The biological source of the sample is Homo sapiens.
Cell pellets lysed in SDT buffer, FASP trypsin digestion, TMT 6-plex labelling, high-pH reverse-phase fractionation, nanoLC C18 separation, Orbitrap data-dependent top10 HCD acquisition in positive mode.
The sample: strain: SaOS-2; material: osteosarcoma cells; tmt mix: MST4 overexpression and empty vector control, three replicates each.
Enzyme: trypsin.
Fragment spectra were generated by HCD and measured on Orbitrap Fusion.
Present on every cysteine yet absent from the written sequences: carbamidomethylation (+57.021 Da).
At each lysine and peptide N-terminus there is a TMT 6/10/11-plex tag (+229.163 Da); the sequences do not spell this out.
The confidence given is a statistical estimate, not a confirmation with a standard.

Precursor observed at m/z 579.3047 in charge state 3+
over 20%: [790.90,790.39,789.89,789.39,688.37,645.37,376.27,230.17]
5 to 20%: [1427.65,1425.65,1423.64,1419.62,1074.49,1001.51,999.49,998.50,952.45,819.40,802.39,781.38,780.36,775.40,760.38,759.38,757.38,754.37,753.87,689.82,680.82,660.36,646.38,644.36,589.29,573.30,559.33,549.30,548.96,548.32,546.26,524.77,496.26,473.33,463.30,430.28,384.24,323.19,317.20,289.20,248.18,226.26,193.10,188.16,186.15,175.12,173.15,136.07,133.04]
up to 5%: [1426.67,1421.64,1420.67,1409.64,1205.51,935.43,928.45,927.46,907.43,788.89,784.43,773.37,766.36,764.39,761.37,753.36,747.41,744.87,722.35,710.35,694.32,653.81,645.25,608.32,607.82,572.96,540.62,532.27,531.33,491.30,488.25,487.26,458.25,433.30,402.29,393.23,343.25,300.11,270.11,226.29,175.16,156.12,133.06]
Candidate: SIEESCRPGDK
Confidence: high
Modified residues: only the fixed ones; Elemental formula: C66[13C]8H124N18[15N]2O25S; Precursor mass error: -3.1 ppm; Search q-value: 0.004; From protein: Succinate dehydrogenase [ubiquinone] flavoprotein subunit, mitochondrial (SDHA, P31040); Location: 470-480; Organism: Homo sapiens; Neutral mass: 1734.892 Da; Stretches of unproven order: none
Annotation:
Imm-C(cam): 133.04
whole tag: 230.17
int. PGD: 270.11
a1: 289.20
b1: 317.20
y4 2+: 323.19
y1: 376.27
a2: 402.29
b2: 430.28
y2: 491.30
y7 2+: 524.77
a3: 531.33
b7 2+: 546.26
y3: 548.32
b3: 559.33
prec-H2O 3+: 573.30
y8 2+: 589.29
y4: 645.37
y9 2+: 653.81
b10 2+: 680.82
b4: 688.37
y10 2+: 710.35
a5: 747.41
b5-H2O: 757.38
b5: 775.40
y5-NH3: 784.43
a6: 907.43
b6: 935.43
b7-NH3: 1074.49